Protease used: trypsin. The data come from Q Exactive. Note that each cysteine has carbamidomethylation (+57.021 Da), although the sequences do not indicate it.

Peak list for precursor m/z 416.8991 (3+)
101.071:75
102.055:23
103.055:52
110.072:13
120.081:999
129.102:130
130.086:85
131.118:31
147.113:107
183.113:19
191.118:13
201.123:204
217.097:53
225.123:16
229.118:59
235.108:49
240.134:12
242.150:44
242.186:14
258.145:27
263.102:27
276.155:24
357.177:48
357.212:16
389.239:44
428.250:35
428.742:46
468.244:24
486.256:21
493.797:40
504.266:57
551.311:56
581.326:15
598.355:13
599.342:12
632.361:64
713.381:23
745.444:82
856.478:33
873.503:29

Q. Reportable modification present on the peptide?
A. No, there is none to report.

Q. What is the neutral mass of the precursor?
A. 1247.675 Da, found by subtracting 1.00728 from the m/z and multiplying the difference by 3.

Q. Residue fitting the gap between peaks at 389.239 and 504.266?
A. Observed difference: 115.027. Matching residue: aspartate (D). Residue mass: 115.027.

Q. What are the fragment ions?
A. y1 +K 147.113, y2 +E 276.155, y3 +L 389.239, y4 +D 504.266, y5 +K 632.361, y6 +L 745.444, y7 +Q 873.503, y8++ +L 493.797, y9++ +D 551.311, b2 +FD 263.102, y1-H2O 129.102, y1-NH3 130.086, y2-H2O 258.145, y4-H2O 486.256, y7-NH3 856.478, y7-H2O++ 428.250, y7-NH3++ 428.742, a2 235.108, int(DL-CO) 201.123, int(DL) 229.118, int(LQ) 242.150, int(LK) 242.186, int(DLQ) 357.177, int(LKD) 357.212, immonium Q 101.071, immonium E 102.055, immonium F 120.081

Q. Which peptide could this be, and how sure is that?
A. FDLQLKDLEK (99%)

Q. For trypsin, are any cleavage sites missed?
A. 1, namely after K6.